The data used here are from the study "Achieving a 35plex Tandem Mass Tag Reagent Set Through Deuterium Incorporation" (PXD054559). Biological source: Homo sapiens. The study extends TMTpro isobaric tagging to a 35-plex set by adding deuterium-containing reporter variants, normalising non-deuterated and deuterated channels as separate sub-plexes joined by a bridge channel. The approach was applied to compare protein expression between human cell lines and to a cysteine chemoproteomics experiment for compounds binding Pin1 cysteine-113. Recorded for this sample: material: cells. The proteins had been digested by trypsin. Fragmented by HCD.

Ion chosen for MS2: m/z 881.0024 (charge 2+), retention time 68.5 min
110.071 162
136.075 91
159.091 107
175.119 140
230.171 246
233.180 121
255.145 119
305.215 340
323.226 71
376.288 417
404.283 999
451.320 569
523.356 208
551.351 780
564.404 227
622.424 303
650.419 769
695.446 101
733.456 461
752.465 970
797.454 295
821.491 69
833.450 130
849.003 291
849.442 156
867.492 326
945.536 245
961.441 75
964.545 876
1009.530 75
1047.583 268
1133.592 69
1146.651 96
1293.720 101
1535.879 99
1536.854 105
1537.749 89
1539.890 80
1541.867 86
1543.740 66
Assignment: (tmtpro)-VFVM(ox)PN(deam)GMLK(tmtpro) (99%)
PTMs: a TMTpro tag on the N-terminus, oxidation on M4, deamidation on N6 and a TMTpro tag on K10; Formula: C68[13C]14H135N13[15N]4O20S2; Matched intensity: 81%; Bond coverage: 9 of 9; Protein match: Proteasome activator complex subunit 3 (PSME3, P61289); Location: 101-110; Precursor neutral mass: 1759.990 Da; Residues the ladder does not order: none
Fragment assignments:
* 305.22 = intact tag
* 376.29 = a1
* 404.28 = b1
* 451.32 = y1
* 523.36 = a2
* 551.35 = b2
* 564.40 = y2
* 622.42 = a3
* 650.42 = b3
* 695.45 = y3
* 733.46 = b4-CH4SO
* 752.47 = y4
* 797.45 = b4
* 849.00 = parent-CH4SO++
* 867.49 = y5
* 945.54 = b6-CH4SO
* 964.55 = y6
* 1009.53 = b6
* 1047.58 = y7-CH4SO
* 1133.59 = b8-CH4SO
* 1146.65 = y8-CH4SO
* 1293.72 = y9-CH4SO